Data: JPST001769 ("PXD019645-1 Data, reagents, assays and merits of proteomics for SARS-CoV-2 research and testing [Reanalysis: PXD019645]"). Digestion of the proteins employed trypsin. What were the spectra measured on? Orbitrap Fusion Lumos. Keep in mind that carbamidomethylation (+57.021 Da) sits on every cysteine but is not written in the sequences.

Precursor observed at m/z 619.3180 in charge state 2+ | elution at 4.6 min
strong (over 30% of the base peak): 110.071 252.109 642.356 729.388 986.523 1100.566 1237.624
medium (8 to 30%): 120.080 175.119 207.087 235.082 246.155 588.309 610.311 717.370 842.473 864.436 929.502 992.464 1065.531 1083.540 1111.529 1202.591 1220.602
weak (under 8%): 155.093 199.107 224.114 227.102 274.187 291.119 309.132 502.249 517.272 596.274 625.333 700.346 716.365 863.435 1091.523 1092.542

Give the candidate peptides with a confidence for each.
HNGSLSPGLEAR
Estimated confidence: 99%

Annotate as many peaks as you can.
m/z 175.119: y1
m/z 246.155: y2
m/z 642.356: y6
m/z 729.388: y7
m/z 842.473: y8
m/z 929.502: y9
m/z 986.523: y10
m/z 1100.566: y11
m/z 252.109: b2
m/z 309.132: b3
m/z 596.274: b6
m/z 863.435: b9
m/z 625.333: y6-NH3
m/z 1083.540: y11-NH3
m/z 235.082: b2-NH3
m/z 291.119: b3-H2O
m/z 224.114: a2
m/z 610.311: p-H2O(2+)
m/z 1237.624: p
m/z 110.071: Imm-H

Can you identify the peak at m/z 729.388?
The ion y7 accounts for m/z 729.388: the last 7 residues (SPGLEAR), charge 1+.

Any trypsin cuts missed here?
The peptide contains none.